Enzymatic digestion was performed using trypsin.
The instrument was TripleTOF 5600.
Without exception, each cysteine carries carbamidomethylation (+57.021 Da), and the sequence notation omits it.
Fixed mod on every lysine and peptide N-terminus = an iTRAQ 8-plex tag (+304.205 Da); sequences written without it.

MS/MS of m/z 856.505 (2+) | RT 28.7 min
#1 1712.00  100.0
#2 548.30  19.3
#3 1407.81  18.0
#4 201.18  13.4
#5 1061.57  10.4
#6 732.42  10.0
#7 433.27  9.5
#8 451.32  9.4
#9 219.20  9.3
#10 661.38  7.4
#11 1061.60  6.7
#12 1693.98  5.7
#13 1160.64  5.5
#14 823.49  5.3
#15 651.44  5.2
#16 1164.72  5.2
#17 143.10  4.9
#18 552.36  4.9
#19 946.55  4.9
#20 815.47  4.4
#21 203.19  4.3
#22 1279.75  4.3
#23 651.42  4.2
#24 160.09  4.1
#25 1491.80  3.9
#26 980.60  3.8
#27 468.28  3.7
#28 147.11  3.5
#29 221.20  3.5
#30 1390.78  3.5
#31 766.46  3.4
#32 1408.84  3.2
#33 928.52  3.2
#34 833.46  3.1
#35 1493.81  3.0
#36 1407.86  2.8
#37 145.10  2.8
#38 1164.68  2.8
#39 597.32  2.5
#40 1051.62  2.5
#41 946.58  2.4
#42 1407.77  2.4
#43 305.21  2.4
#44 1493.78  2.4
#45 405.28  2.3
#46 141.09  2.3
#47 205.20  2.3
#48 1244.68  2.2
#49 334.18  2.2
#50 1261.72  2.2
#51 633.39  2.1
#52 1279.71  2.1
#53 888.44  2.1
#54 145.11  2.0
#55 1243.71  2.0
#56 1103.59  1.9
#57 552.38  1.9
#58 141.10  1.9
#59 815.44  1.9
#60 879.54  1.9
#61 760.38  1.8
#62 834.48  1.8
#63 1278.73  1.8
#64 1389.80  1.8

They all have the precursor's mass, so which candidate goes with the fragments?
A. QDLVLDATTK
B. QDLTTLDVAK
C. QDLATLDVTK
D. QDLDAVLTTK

The peptide is QDLATLDVTK (C). b and y ions that find a matching peak: 9 for A, 7 for B, 17 for C and 9 for D.

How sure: firm
Identified fragments: 305.21 is cleaved tag; 405.28 is a1; 433.27 is b1; 451.32 is y1; 548.30 is b2; 552.36 is y2; 633.39 is a3; 651.44 is y3; 661.38 is b3; 732.42 is b4; 766.46 is y4; 833.46 is b5; 879.54 is y5; 946.55 is b6; 980.60 is y6; 1051.62 is y7; 1061.57 is b7; 1160.64 is b8; 1164.72 is y8; 1244.68 is b9-NH3; 1261.72 is y9-H2O; 1279.75 is y9; 1712.00 is p